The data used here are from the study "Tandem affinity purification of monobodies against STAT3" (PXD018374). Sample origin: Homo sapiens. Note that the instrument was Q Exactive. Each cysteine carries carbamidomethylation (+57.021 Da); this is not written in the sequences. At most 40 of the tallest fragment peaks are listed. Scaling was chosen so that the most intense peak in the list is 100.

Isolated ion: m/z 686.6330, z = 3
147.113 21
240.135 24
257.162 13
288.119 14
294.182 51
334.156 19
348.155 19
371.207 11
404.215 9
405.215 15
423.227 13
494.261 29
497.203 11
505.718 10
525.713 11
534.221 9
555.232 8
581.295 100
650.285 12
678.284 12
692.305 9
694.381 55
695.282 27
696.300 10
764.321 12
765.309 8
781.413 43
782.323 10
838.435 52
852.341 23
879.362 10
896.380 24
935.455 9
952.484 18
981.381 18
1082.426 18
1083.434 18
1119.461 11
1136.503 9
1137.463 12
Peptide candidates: unknown
Measured neutral mass: 2056.877 Da